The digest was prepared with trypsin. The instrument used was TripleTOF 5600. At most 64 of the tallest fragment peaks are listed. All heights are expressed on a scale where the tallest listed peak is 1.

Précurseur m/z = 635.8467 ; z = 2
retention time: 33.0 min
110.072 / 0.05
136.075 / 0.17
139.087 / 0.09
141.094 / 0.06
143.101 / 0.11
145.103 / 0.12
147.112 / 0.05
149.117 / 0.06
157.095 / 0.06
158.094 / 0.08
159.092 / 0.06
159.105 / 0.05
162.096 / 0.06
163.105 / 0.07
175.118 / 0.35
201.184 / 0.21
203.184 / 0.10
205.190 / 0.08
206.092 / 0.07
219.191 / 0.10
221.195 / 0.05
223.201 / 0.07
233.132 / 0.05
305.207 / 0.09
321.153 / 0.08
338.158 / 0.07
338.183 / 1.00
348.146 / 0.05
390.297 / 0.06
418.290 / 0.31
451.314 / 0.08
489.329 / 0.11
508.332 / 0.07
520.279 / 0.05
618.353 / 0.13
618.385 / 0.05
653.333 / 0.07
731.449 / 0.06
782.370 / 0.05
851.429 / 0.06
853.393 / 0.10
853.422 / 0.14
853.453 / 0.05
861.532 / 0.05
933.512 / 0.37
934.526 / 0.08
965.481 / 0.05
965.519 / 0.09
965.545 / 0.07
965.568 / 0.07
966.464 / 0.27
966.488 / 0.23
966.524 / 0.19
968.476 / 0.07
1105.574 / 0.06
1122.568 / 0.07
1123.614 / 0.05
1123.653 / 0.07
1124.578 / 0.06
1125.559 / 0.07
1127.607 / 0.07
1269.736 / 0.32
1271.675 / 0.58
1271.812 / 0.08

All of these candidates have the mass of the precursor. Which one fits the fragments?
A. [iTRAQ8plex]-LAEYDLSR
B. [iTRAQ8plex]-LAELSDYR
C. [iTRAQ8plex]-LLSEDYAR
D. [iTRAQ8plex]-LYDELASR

Answer: B

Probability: 98%
Fragment matches: 136.08 -> immonium Y; 158.09 -> y1-NH3; 175.12 -> y1; 321.15 -> y2-NH3; 338.18 -> y2; 390.30 -> a1; 418.29 -> b1; 489.33 -> b2; 618.39 -> b3; 653.33 -> y5; 731.45 -> b4; 782.37 -> y6; 853.39 -> y7; 933.51 -> b6